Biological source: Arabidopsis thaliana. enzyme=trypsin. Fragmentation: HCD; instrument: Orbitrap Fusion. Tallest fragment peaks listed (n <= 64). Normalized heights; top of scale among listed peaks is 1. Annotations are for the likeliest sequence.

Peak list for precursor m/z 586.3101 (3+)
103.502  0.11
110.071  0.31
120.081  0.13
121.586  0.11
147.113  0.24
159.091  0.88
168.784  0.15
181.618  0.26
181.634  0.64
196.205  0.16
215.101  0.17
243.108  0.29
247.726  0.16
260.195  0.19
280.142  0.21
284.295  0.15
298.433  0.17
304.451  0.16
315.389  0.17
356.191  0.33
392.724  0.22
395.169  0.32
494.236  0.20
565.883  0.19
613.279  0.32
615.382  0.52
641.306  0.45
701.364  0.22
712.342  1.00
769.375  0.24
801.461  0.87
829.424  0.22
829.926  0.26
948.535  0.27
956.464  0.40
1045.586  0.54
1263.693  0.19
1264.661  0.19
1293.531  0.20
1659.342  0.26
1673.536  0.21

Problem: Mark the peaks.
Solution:
  712.342 b7
  159.091 imm W
  801.461 y6
  1045.586 y8
  615.382 y5
  641.306 b6
  956.464 b9
  356.191 int NQI
  395.169 int DAAH
  110.071 imm H
  243.108 int NQ
  948.535 y7
  829.926 y14^2 13C
  147.113 y1
  392.724 y6-NH3^2
  829.424 y14^2
  280.142 int AAH
  494.236 b5
  1263.693 y10
  260.195 y2
  215.101 b2
  120.081 imm F

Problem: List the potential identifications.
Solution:
- VDAAHFAPFWNQIIK (confidence 99%)